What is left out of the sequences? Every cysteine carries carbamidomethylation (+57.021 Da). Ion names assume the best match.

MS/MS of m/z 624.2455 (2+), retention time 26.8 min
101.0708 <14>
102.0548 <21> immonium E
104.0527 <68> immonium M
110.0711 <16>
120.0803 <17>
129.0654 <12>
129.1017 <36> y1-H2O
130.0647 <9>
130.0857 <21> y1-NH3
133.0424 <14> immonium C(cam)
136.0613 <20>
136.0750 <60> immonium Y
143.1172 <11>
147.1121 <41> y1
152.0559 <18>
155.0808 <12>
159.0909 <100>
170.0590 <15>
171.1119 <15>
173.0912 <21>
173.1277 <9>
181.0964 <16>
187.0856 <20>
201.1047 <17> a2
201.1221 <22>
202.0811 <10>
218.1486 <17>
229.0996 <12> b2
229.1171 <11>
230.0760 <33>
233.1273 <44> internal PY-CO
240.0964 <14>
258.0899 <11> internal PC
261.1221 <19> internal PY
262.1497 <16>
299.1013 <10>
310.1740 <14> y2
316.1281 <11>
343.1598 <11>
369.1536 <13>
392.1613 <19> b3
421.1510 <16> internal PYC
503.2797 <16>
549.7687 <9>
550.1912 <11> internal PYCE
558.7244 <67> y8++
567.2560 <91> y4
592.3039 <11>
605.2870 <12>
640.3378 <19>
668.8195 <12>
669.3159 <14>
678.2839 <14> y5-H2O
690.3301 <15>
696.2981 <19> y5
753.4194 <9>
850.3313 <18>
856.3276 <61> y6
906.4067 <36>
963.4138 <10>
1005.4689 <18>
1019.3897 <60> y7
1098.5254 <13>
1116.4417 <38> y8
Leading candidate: MPYCEPCYK (prob. 0.99)
Modifications: only the fixed ones | Elemental formula: C54H78N12O16S3 | Calculated mass: 1246.4821 Da | Intensity explained: 52% | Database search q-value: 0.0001 | From protein: PDZ and LIM domain protein 5-like isoform X2 (LOC116308055, A0A6P8J3P7) | Neutral mass: 1246.476 Da | Peptide ends: one end was not made by the enzyme | Order not fixed by the main ion series: P6-C7

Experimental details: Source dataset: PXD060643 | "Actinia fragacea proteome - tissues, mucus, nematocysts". Species of origin: Actinia fragacea. The sample: extract: SDT buffer protein extract, trypsin digest. Cleavage enzyme: trypsin. Instrument: Q Exactive HF (fragmentation by HCD).